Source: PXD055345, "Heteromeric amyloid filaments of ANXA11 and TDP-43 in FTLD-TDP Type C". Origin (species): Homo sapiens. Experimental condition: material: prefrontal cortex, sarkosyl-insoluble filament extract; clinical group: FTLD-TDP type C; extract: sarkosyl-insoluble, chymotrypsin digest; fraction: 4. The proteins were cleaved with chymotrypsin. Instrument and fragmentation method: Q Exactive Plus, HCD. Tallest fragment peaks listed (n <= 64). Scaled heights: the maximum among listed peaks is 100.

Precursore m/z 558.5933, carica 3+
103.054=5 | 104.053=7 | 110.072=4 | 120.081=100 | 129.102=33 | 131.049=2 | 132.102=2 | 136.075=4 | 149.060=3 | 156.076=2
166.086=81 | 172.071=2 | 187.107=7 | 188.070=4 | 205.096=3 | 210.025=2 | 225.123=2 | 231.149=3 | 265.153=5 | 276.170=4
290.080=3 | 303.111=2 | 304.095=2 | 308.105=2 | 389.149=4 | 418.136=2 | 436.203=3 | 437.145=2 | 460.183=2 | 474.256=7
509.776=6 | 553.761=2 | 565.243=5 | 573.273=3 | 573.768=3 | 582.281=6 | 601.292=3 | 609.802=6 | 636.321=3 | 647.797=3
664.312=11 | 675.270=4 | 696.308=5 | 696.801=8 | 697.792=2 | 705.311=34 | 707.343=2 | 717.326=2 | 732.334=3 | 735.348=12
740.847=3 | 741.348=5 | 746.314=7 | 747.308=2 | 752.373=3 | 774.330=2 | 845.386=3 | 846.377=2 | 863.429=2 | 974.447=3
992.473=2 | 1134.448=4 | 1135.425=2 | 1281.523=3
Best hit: KFC[Carbamidomethyl]EVAKENGMDVF (prob. 0.99)
Modified residues: carbamidomethylation on C3
Mass error: -0.5 ppm
Share of listed intensity explained: 66%
Observed mass: 1672.758 Da
Stretches of unproven order: K1-F2, K7-G10
Assigned peaks: 104.05 is immonium M; 120.08 is immonium F; 166.09 is y1; 172.07 is int NG; 265.15 is y2; 276.17 is b2; 290.08 is int C[Carbamidomethyl]E; 303.11 is int NGM; 304.10 is int GMD; 308.11 is int FC[Carbamidomethyl]; 389.15 is int C[Carbamidomethyl]EV; 418.14 is int NGMD; 436.20 is b3; 437.15 is int FC[Carbamidomethyl]E; 460.18 is int C[Carbamidomethyl]EVA; 565.24 is b4; 573.27 is b10-H2O^2; 573.77 is b10-NH3^2; 582.28 is b10^2; 647.80 is b11^2; 664.31 is b5; 696.31 is b12-H2O^2; 696.80 is b12-NH3^2; 705.31 is b12^2; 735.35 is b6